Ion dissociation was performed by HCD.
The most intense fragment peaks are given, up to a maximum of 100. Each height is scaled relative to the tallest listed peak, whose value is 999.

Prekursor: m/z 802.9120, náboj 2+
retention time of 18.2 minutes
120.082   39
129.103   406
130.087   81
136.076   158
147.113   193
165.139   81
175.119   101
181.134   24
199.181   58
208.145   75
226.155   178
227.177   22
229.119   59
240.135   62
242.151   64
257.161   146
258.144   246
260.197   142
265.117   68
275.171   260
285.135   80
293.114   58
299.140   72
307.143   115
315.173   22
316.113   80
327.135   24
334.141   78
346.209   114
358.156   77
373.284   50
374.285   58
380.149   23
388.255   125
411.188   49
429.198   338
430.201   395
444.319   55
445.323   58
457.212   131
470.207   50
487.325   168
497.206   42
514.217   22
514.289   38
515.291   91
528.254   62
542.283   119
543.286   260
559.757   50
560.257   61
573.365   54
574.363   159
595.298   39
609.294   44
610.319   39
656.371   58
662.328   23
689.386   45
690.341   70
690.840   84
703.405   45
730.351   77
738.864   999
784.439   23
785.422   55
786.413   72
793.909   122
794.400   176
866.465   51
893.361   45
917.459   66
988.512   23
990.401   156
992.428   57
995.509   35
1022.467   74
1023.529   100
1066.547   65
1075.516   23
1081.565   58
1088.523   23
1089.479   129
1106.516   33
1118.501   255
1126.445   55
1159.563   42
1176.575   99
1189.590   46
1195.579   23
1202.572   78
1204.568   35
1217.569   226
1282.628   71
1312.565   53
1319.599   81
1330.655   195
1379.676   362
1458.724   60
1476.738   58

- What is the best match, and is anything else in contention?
  #1 KPPSEAEYTDVLQK (0.99)

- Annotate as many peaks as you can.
  129.10 is y1-H2O | 130.09 is y1-NH3 | 136.08 is imm Y | 147.11 is y1 | 208.15 is b2-H2O | 226.16 is b2 | 242.15 is internal LQ | 257.16 is y2-H2O | 258.14 is y2-NH3 | 265.12 is internal YT | 275.17 is y2 | 293.11 is internal EY | 380.15 is internal YTD | 388.26 is y3 | 411.19 is internal PPSE | 487.33 is y4 | 514.22 is internal PSEAE | 559.76 is b10^2 | 560.26 is b10^2+i | 609.29 is b11^2 | 610.32 is b6 | 690.34 is y12^2 | 690.84 is y12^2+i | 703.41 is y6 | 730.35 is y13-NH3^2 | 738.86 is y13^2 | 793.91 is parent-H2O^2 | 794.40 is parent-NH3^2 | 866.47 is y7 | 995.51 is y8 | 1066.55 is y9 | 1118.50 is b10 | 1195.58 is y10 | 1217.57 is b11 | 1282.63 is y11 | 1330.66 is b12 | 1379.68 is y12 | 1458.72 is b13 | 1476.74 is y13

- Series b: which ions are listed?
  b2, b6, b10, b11, b12 and b13.

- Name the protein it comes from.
  Epidermal growth factor receptor kinase substrate 8-like protein 1 (EPS8L1, Q8TE68), residues 309 to 322.

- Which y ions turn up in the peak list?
  y1, y2, y3, y4, y6, y7, y8, y9, y10, y11, y12 and y13.

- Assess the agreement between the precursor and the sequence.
  Calculated m/z: 802.9120; error: +0.1 ppm.